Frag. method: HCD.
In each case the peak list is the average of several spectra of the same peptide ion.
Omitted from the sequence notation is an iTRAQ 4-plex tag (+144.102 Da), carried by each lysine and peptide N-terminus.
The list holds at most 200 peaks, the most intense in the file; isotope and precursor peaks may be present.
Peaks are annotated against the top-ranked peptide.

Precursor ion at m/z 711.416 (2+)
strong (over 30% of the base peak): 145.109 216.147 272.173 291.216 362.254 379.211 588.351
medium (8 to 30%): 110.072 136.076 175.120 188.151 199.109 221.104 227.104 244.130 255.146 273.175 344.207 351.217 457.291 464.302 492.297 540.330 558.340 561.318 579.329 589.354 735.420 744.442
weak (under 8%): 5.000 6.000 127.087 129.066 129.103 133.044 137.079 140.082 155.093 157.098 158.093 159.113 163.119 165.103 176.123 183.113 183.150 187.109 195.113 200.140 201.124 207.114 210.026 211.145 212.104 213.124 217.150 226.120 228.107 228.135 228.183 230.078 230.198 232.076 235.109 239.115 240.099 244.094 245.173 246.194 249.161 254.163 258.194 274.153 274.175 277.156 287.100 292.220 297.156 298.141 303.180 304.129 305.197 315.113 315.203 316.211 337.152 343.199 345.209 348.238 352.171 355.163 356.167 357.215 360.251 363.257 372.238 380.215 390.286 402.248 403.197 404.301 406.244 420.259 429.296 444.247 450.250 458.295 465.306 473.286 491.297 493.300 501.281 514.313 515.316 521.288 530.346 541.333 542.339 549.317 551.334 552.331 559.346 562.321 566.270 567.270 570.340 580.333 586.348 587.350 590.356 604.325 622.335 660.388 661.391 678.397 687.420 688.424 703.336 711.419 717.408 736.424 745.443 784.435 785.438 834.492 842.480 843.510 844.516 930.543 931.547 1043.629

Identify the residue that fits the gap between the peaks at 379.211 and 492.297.
They sit 113.086 apart, and that matches leucine or isoleucine (L/I) (residue mass 113.084).

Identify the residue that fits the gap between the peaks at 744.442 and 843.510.
The observed gap, 99.068, agrees with the residue mass of valine (V), 99.068.

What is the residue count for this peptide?
Length: 11 residues.

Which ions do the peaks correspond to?
ion	m/z
int(VG-CO)	129.103
imm. Y	136.076
imm. Y isotope	137.079
tag ion	145.109
int(VG)	157.098
int(SV-CO)	159.113
int(IS-H2O)	183.113
int(SV)	187.109
a(1)	188.151
int(PE-CO)	199.109
int(IS)	201.124
b(1)	216.147
b(1) isotope	217.150
int(SVG-H2O)	226.120
int(PE)	227.104
int(PE) isotope	228.107
int(SVG)	244.130
int(YI-CO)	249.161
int(YI)	277.156
y(1)	291.216
y(1) isotope	292.220
int(PEA)	298.141
int(SVGV)	343.199
a(2)	351.217
int(ISVG)	357.215
y(2)	362.254
y(2) isotope	363.257
b(2)	379.211
b(2) isotope	380.215
a(3)	464.302
a(3) isotope	465.306
y(3)-H2O	473.286
y(3)	491.297
b(3)	492.297
b(3) isotope	493.300
a(4)	551.334
b(4)-H2O	561.318
b(4)-H2O isotope	562.321
y(4)-H2O	570.340
b(4)	579.329
b(4) isotope	580.333
y(4)	588.351
y(4) isotope	589.354
y(4) 2nd isotope	590.356
b(5)-H2O	660.388
b(5)-H2O isotope	661.391
b(5)	678.397
y(5)	687.420
y(5) isotope	688.424
precursor++	711.419
b(6)-H2O	717.408
b(6)	735.420
b(6) isotope	736.424
y(6)	744.442
y(6) isotope	745.443
b(7)	834.492
y(7)	843.510
y(7) isotope	844.516
y(8)	930.543
y(8) isotope	931.547
y(9)	1043.629

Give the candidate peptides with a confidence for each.
AYISVGVPEAK
ID confidence: 99%